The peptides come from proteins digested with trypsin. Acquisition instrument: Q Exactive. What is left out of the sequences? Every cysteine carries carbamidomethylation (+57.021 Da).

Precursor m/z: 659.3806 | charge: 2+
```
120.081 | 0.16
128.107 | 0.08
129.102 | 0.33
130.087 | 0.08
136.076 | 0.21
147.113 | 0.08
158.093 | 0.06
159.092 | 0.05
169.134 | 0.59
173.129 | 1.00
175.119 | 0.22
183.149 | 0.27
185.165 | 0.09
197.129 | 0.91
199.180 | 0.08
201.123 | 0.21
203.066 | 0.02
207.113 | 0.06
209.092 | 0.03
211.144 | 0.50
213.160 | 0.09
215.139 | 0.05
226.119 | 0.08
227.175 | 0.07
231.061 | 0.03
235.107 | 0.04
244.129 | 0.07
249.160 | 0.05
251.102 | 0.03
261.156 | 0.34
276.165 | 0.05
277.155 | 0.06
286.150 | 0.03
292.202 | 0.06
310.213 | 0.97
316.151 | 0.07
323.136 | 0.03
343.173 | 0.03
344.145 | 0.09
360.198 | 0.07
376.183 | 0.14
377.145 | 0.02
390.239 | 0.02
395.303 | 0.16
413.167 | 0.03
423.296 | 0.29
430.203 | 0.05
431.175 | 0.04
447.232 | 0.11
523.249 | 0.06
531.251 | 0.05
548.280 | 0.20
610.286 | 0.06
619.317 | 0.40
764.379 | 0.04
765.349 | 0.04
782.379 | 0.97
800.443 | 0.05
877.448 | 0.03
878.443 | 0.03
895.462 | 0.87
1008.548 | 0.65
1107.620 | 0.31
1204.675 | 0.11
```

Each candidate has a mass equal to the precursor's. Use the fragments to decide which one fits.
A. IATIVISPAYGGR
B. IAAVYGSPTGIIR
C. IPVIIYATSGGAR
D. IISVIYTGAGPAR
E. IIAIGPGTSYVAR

C, peptide IPVIIYATSGGAR. Matched b and y ions stand at 2 for A, 2 for B, 13 for C, 3 for D and 3 for E.

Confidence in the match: secure
Fragment ions: 136.076 imm(Y) | 158.093 y1-NH3 | 169.134 int PV-CO | 175.119 y1 | 183.149 a2 | 185.165 int VI-CO | 197.129 int PV | 199.180 int II-CO | 207.113 int YA-CO | 211.144 b2 | 213.160 int VI | 227.175 int II | 235.107 int YA | 249.160 int IY-CO | 277.155 int IY | 286.150 y3-NH3 | 292.202 b3-H2O | 310.213 b3 | 343.173 y4-NH3 | 360.198 y4 | 390.239 int IIY | 395.303 a4 | 423.296 b4 | 430.203 y5-NH3 | 447.232 y5 | 531.251 y6-NH3 | 548.280 y6 | 619.317 y7 | 765.349 y8-NH3 | 782.379 y8 | 877.448 y9-H2O | 878.443 y9-NH3 | 895.462 y9 | 1008.548 y10 | 1107.620 y11 | 1204.675 y12